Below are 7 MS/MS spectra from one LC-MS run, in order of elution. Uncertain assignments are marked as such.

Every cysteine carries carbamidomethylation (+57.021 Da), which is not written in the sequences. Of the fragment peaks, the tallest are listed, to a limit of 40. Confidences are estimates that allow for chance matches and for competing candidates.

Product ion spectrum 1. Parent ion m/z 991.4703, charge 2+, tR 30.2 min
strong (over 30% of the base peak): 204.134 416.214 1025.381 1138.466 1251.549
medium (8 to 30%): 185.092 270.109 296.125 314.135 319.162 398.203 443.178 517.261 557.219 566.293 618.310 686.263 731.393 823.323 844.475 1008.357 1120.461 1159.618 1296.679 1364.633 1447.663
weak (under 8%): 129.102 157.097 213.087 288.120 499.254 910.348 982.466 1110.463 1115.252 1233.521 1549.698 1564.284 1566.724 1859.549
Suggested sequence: [+26.0157]-ASEENEHSDIIITTPDGK
Confidence: 85%
Next best: anything else (15%)
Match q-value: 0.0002 | Measured neutral mass: 1980.926 Da | Stretches of unproven order: A1-S2, G17-K18
Peaks accounted for: 129.102 is y1-18; 157.097 is a2; 185.092 is b2; 204.134 is y2; 213.087 is int. PD; 270.109 is int. PDG; 296.125 is b3-18; 314.135 is b3; 319.162 is y3; 398.203 is y4-18; 416.214 is y4; 443.178 is b4; 499.254 is y5-18; 517.261 is y5; 557.219 is b5; 618.310 is y6; 686.263 is b6; 731.393 is y7; 823.323 is b7; 844.475 is y8; 910.348 is b8; 982.466 is precursor-18^2; 1008.357 is b9-17; 1025.381 is b9; 1110.463 is a10; 1120.461 is b10-18; 1138.466 is b10; 1159.618 is y11; 1251.549 is b11; 1296.679 is y12; 1364.633 is b12; 1447.663 is b13-18; 1549.698 is b14-17; 1566.724 is b14

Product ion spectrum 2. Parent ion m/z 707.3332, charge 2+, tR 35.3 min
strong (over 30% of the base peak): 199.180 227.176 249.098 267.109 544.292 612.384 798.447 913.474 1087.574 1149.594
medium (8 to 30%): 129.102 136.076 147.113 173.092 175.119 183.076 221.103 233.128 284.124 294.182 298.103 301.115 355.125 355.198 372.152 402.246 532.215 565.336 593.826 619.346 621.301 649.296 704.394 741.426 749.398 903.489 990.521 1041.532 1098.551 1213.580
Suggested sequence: no peptide assigned
Measured neutral mass: 1412.652 Da

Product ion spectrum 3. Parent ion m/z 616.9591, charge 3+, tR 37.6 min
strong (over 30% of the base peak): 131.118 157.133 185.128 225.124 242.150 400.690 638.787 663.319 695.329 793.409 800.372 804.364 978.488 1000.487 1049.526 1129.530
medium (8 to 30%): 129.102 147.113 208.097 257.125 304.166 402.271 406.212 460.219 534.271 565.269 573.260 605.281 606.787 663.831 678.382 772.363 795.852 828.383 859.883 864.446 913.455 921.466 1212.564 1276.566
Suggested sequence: LQW[+31.9898]IM[+15.9949]ESIHEQCVK
Confidence: 90%
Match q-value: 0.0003 | Measured neutral mass: 1847.855 Da | Stretches of unproven order: L1-Q2, C12-V13
Peaks accounted for: 129.102 is y1-18; 147.113 is y1; 225.124 is b2-17; 242.150 is b2; 400.690 is y6^2; 406.212 is y3; 460.219 is b3; 534.271 is y4; 565.269 is y9^2; 606.787 is y10-64^2; 638.787 is y10^2; 663.319 is y5; 695.329 is y11^2; 772.363 is y12-64^2; 795.852 is y12-17^2; 800.372 is y6; 804.364 is y12^2; 859.883 is y13-17^2; 913.455 is y7; 1000.487 is y8; 1129.530 is y9; 1212.564 is y10-64; 1276.566 is y10

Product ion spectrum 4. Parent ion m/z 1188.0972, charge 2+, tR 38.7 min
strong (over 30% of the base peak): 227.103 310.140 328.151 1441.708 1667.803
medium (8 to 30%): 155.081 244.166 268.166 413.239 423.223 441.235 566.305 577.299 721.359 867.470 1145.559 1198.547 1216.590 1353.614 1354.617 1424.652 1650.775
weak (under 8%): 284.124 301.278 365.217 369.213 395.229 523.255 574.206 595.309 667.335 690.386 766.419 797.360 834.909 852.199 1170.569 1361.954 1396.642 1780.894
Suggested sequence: [+26.0157]-AGIPETLPEPQAYDTSINHAPK
Confidence: 70%
Next best: anything else (30%)
Measured neutral mass: 2374.180 Da
Peaks accounted for: 155.081 is b2; 227.103 is int. PE; 244.166 is y2; 268.166 is b3; 310.140 is int. PET-18; 328.151 is int. PET; 365.217 is b4; 441.235 is int. IPET; 523.255 is int. PEPQA; 566.305 is y5; 577.299 is b6-18; 595.309 is b6; 667.335 is int. PETLPE; 690.386 is b7-18; 721.359 is y13^2; 766.419 is y7; 867.470 is y8; 1145.559 is y10; 1216.590 is y11; 1441.708 is y13; 1650.775 is y15-17; 1667.803 is y15; 1780.894 is y16

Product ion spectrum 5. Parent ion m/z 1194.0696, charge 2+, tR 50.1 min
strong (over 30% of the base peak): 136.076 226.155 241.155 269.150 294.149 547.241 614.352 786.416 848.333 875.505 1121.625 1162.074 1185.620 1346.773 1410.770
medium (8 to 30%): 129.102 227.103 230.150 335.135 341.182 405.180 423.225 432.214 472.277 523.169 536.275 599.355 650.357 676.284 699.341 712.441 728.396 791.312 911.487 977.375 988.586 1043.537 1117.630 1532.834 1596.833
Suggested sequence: [+26.0157]-IEYDEDGEPKPIYLYLEM[+15.9949]K
Confidence: 90%
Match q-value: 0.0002 | Measured neutral mass: 2386.125 Da | Stretches of unproven order: I1-E2, P9-K10, P11-L14, L16-E17, M18-K19
Peaks accounted for: 129.102 is y1-18; 136.076 is immonium Y; 226.155 is int. PK; 227.103 is int. EP; 230.150 is y2-64; 241.155 is a2; 269.150 is b2; 294.149 is y2; 405.180 is y3-18; 432.214 is b3; 472.277 is y4-64; 523.169 is int. YDED; 536.275 is y4; 547.241 is b4; 599.355 is int. PKPIY; 650.357 is int. PIYLY; 676.284 is b5; 699.341 is y5; 712.441 is int. PKPIYL; 791.312 is b6; 848.333 is b7; 911.487 is y7-64; 977.375 is b8; 1121.625 is y9-64; 1162.074 is precursor-64^2; 1185.620 is y9; 1346.773 is y11-64; 1410.770 is y11; 1532.834 is y13-64; 1596.833 is y13

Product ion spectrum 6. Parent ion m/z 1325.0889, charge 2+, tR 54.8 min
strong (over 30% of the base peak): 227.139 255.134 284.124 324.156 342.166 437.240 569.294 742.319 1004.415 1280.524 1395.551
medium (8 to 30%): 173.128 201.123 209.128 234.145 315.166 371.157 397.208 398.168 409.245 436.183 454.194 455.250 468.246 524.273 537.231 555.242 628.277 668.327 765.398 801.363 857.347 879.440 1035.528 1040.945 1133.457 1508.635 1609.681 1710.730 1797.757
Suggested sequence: [+26.0157]-EVSLNPGESTTIDFEFDNCAYSK
Confidence: 90%
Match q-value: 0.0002 | Measured neutral mass: 2648.163 Da | Stretches of unproven order: E1-V2, P6-E8, S22-K23
Peaks accounted for: 173.128 is int. SL-28; 201.123 is int. SL; 227.139 is a2; 234.145 is y2; 255.134 is b2; 284.124 is int. PGE; 315.166 is int. SLN; 324.156 is b3-18; 342.166 is b3; 371.157 is int. PGES; 397.208 is y3; 398.168 is int. NPGE; 437.240 is b4-18; 455.250 is b4; 468.246 is y4; 569.294 is b5; 628.277 is y5; 742.319 is y6; 857.347 is y7; 1004.415 is y8; 1040.945 is y18^2; 1133.457 is y9; 1280.524 is y10; 1395.551 is y11; 1508.635 is y12; 1609.681 is y13; 1710.730 is y14; 1797.757 is y15

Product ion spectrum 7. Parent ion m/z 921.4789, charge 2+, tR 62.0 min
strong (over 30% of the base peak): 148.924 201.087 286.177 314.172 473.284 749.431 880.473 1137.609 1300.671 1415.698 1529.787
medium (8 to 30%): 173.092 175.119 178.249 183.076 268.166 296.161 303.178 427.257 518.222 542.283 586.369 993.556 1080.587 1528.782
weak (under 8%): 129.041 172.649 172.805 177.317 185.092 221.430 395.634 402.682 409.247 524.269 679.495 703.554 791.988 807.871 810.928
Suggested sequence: [+42.0106]-TGIIDYGSLMYLGLQR
Confidence: 75%
Next best: anything else (25%)
Measured neutral mass: 1840.943 Da
Peaks accounted for: 173.092 is a2; 175.119 is y1; 183.076 is b2-18; 201.087 is b2; 286.177 is a3; 296.161 is b3-18; 303.178 is y2; 314.172 is b3; 409.247 is b4-18; 427.257 is b4; 473.284 is y4; 524.269 is b5-18; 542.283 is b5; 586.369 is y5; 749.431 is y6; 880.473 is y7; 993.556 is y8; 1080.587 is y9; 1137.609 is y10; 1300.671 is y11; 1415.698 is y12; 1528.782 is y13; 1529.787 is y13 M+1

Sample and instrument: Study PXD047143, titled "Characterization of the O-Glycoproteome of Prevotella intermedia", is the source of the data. The sample was prepared from Prevotella intermedia ATCC 25611 = DSM 20706. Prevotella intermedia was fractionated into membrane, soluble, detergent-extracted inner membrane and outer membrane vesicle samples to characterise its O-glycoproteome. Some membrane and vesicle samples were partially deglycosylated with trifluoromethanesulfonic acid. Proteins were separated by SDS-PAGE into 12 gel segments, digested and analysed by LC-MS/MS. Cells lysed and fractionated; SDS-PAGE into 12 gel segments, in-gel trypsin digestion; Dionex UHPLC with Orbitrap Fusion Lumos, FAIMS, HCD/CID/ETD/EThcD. Sample details: strain: ATCC 25611. The digestion used trypsin. Spectra were acquired on Orbitrap Fusion Lumos.